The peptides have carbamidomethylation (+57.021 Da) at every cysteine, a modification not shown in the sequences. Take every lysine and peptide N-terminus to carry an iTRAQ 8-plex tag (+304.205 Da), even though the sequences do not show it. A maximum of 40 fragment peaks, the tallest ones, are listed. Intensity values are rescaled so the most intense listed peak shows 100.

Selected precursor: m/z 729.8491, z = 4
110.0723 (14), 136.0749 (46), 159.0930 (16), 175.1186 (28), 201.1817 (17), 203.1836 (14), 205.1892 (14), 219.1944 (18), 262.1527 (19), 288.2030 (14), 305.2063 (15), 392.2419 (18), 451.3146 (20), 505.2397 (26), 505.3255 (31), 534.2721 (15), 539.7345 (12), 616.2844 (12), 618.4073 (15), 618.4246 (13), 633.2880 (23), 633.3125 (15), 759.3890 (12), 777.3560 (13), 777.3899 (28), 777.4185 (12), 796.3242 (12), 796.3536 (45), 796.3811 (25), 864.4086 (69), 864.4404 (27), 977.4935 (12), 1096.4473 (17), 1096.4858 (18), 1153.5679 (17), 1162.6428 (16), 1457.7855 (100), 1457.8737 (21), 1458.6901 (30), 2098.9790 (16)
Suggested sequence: SLLTEADAGHTEFTDEVYQNESR
Reliability: 0.90
Modifications: only the fixed ones; Mass error: -1.9 ppm; Cleavages seen: 9 of 22; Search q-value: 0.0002; From protein: C2 domain-containing protein (MYOF, A0ABI7XJ63); Location: 918-940; Residues whose order the peaks leave open: T4-G9, H10-V17, N20-E21
Identified fragments: y1 (175.1186), y2 (262.1527), y4 (505.2397), y5 (633.2880), y6 (796.3536), b1 (392.2419), b2 (505.3255), b3 (618.4073), b9 (1162.6428), precursor 2+ (1458.6901), imm(H) (110.0723), imm(Y) (136.0749)

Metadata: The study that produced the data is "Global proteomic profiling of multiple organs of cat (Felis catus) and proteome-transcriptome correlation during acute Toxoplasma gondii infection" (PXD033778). The specimen is from Felis catus. Enzyme: trypsin. The instrument was TripleTOF 5600.